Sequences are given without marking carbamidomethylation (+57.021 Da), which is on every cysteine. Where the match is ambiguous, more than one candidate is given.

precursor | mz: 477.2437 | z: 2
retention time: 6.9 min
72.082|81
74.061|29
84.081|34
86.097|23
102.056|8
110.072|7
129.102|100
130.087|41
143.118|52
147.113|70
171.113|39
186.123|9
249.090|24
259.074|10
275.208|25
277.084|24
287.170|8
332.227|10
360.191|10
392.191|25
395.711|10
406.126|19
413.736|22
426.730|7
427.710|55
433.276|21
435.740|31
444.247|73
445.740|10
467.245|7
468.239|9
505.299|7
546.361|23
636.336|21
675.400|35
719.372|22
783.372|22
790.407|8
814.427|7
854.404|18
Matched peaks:
- 147.113: y1 +K
- 275.208: y2 +K
- 505.299: y4 +TE
- 636.336: y5 +M
- 783.372: y6 +M[+15.9949]
- 392.191: y6++
- 854.404: y7 +A
- 427.710: y7++
- 171.113: b2 +VA
- 129.102: y1-H2O
- 130.087: y1-NH3
- 719.372: y6-CH4SO
- 360.191: y6-CH4SO++
- 395.711: y7-CH4SO++
- 143.118: a2
- 468.239: precursor-H2O++
- 72.082: Imm-V
- 74.061: Imm-T
- 84.081: Imm-K-NH3
- 102.056: Imm-E
Proposed peptide: VAM[+15.9949]MTEKK
How sure: 0.90
Alternatives: VAMM[+15.9949]TEKK, 0.05
The peaks do not settle the modification site.
Calculated mass: 952.4722 Da
Mass error: +0.7 ppm
Matched intensity: 64%
Bond coverage: 6 of 7
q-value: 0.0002
Neutral mass: 952.473 Da
Order taken from the database: T5-E6

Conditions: The digesting enzyme was trypsin.